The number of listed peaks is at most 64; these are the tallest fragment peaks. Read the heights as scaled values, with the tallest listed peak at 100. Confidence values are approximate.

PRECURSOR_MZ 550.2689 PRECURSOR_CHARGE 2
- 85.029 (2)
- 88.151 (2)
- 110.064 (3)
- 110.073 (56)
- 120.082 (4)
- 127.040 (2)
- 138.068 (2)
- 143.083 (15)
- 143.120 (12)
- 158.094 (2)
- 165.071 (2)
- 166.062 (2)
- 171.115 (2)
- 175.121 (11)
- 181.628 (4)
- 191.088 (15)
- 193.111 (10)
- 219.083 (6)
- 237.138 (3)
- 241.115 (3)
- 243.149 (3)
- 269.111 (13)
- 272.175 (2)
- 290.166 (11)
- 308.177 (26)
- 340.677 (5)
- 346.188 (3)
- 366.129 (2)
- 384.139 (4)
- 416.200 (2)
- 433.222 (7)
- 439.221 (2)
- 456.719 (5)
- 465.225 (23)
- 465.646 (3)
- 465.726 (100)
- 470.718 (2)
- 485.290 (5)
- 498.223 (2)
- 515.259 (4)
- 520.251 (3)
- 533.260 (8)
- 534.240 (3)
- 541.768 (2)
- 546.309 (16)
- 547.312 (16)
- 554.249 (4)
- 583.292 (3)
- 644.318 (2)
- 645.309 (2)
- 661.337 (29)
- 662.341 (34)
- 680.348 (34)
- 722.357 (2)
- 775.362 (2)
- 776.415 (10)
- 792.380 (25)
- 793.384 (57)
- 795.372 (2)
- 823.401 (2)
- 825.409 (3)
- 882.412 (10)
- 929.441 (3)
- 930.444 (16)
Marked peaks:
175.121: y(1) +R
346.188: y(3) +GN
433.222: y(4) +S
546.309: y(5) +I
661.337: y(6) +D
792.380: y(7) +M
929.441: y(8) +H
465.225: y(8)(2+)
171.115: b(2) +AV
308.177: b(3) +H
439.221: b(4) +M
554.249: b(5) +D
158.094: y(1)-NH3
416.200: y(4)-NH3
290.166: b(3)-H2O
793.384: b(8)-H2O
143.120: a(2)
541.768: precursor-NH3(2+)
384.139: internal HMD
110.073: Imm-H
Putative peptide: AVHMDISGNR, 0.99
Modifications: none | Theoretical neutral mass: 1098.5240 Da | Backbone bonds with an ion: 7 of 9 | Precursor neutral mass: 1098.523 Da | Termini: one end was not made by the enzyme

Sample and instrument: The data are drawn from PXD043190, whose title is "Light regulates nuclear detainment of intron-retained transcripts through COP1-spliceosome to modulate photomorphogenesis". The sample was obtained from Arabidopsis thaliana. Sample conditions: genotype: DCS1 overexpression (YFP tag); treatment: immunoprecipitation bait DCS1 (YFP tag). The peptides result from digestion with trypsin. Instrument: Orbitrap Fusion (fragmentation by HCD).